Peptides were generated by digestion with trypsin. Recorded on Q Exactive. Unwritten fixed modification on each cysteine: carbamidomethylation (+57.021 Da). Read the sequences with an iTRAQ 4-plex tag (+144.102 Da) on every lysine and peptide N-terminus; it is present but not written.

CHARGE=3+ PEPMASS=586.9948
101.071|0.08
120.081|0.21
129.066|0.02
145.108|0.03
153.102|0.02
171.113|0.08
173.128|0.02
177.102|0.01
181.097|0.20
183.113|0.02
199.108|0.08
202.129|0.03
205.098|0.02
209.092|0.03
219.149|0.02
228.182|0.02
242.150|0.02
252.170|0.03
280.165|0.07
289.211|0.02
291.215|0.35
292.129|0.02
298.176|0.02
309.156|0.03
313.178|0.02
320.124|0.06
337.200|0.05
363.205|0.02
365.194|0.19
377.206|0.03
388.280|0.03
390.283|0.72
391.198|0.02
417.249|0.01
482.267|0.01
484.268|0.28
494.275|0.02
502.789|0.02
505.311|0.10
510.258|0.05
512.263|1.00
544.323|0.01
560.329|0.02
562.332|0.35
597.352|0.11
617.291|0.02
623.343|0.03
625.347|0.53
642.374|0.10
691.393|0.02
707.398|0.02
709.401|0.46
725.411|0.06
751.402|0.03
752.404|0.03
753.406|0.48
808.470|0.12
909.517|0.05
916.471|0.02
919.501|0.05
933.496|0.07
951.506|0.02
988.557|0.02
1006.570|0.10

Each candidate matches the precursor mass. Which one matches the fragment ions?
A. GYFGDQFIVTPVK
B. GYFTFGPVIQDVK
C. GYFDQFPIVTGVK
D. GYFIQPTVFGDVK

The answer is D. Number of matched b and y ions: 5 for A, 6 for B, 5 for C and 14 for D.

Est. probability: 0.99
Fragment ions:
- 101.071: Q immonium
- 120.081: F immonium
- 145.108: cleaved tag
- 171.113: internal PT-CO
- 177.102: internal FG-CO
- 181.097: internal PT-H2O
- 199.108: internal PT
- 202.129: b1+
- 205.098: internal FG
- 242.150: internal IQ
- 280.165: internal PTV-H2O
- 291.215: y1+
- 298.176: internal PTV
- 320.124: internal FGD
- 337.200: a2+
- 365.194: b2+
- 390.283: y2+
- 484.268: a3+
- 505.311: y3+
- 512.263: b3+
- 544.323: y4-H2O+
- 562.332: y4+
- 597.352: a4+
- 617.291: internal PTVFGD
- 625.347: b4+
- 691.393: y5-H2O+
- 709.401: y5+
- 725.411: a5+
- 753.406: b5+
- 808.470: y6+
- 909.517: y7+
- 933.496: b7-H2O+
- 951.506: b7+
- 988.557: y8-H2O+
- 1006.570: y8+